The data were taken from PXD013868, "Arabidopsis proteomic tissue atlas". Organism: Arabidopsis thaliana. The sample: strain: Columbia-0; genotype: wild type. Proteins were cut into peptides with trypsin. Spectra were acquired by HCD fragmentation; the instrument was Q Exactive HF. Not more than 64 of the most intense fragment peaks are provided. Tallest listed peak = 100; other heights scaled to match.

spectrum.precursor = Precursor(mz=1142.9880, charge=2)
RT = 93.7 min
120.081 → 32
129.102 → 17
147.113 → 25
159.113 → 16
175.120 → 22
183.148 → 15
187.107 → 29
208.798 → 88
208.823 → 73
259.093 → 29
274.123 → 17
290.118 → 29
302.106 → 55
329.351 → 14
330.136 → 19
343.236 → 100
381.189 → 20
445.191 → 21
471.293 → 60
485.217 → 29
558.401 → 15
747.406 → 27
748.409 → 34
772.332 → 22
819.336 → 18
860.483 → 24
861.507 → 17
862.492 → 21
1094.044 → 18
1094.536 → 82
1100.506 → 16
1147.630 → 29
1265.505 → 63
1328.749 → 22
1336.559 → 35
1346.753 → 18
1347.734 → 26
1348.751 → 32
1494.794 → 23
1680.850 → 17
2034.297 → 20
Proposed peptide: AMALNM[Oxidation]GMLASYDQSAEYM[Oxidation]R
Confidence: possible
Other possibilities: AMALNMGM[Oxidation]LASYDQSAEYM[Oxidation]R, possible
Neutral mass: 2283.961 Da
Marked peaks under the best match:
m/z 175.120: y1
m/z 274.123: b3
m/z 485.217: y3
m/z 772.332: y6
m/z 1265.505: y10
m/z 1336.559: y11